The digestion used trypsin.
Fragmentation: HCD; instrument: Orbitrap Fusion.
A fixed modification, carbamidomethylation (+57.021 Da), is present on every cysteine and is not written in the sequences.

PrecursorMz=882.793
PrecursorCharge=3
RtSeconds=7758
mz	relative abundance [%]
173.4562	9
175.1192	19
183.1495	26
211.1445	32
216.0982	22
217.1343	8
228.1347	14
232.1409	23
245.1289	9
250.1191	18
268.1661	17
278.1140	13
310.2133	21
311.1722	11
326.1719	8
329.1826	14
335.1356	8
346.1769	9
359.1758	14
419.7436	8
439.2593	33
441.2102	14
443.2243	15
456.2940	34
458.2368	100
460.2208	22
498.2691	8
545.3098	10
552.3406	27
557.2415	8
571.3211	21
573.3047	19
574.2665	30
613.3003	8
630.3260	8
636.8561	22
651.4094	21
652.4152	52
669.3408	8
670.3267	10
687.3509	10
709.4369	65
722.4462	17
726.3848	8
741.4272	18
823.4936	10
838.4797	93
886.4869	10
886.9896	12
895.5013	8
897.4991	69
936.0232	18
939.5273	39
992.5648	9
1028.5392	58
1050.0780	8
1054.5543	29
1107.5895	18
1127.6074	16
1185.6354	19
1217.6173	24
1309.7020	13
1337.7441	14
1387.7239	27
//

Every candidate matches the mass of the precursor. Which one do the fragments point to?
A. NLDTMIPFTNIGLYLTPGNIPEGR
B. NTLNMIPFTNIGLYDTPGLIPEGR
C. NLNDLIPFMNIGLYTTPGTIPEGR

Which one? B, NTLNMIPFTNIGLYDTPGLIPEGR. Number of matched b and y ions: 5 for A, 16 for B and 6 for C.

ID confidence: 0.99
Assigned peaks:
175.1192 y1
232.1409 y2
458.2368 y4
571.3211 y5
741.4272 y7
838.4797 y8
419.7436 y8++
939.5273 y9
1054.5543 y10
1217.6173 y11
1387.7239 y13
216.0982 b2
329.1826 b3
443.2243 b4
574.2665 b5
687.3509 b6
441.2102 y4-NH3
1028.5392 y19-NH3++
311.1722 b3-H2O
557.2415 b5-NH3
669.3408 b6-H2O
670.3267 b6-NH3
183.1495 internal-IP-CO
211.1445 internal-IP
217.1343 internal-PF-CO
228.1347 internal-LN
245.1289 internal-PF
268.1661 internal-PGL
346.1769 internal-PFT
359.1758 internal-LNM
460.2208 internal-TLNM
573.3047 internal-PFTNI
630.3260 internal-PFTNIG